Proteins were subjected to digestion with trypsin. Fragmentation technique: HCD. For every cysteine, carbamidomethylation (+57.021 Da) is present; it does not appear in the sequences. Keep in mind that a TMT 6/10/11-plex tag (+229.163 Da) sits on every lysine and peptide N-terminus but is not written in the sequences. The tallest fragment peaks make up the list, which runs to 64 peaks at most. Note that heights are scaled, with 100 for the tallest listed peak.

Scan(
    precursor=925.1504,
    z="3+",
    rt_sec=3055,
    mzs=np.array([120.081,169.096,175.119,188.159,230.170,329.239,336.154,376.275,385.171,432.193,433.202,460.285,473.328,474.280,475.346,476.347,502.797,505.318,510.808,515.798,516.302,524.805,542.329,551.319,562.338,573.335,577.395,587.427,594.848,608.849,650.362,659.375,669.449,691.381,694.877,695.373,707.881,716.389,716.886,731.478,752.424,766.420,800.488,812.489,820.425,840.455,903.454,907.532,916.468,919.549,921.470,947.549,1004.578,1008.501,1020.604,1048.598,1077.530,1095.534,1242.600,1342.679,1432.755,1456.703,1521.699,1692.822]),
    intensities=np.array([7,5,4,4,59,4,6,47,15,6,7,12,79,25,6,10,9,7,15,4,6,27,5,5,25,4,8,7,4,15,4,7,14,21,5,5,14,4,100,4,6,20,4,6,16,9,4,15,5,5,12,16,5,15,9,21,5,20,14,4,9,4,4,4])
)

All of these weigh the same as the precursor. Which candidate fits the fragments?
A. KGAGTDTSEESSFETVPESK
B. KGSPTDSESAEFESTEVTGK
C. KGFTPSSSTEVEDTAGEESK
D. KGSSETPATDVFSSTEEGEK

D fits best. Series b and y, matched ions: 2 for A, 3 for B, 2 for C and 22 for D.

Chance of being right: 0.99
Interpreted peaks: 120.08 [imm(F)], 169.10 [internal PA], 230.17 [whole tag], 376.28 [y1], 385.17 [internal PATD], 474.28 [b5(2+)], 505.32 [y2], 515.80 [b6-H2O(2+)], 524.81 [b6(2+)], 562.34 [y3], 573.34 [b7(2+)], 587.43 [b1], 608.85 [b8(2+)], 650.36 [b9-H2O(2+)], 659.38 [b9(2+)], 691.38 [y4], 707.88 [b10-H2O(2+)], 716.89 [b10(2+)], 731.48 [b3], 766.42 [b11(2+)], 820.43 [y5], 903.45 [y6-H2O], 921.47 [y6], 947.55 [b5], 1008.50 [y7], 1020.60 [a6], 1048.60 [b6], 1077.53 [y8-H2O], 1095.53 [y8], 1242.60 [y9], 1432.76 [b10], 1456.70 [y11]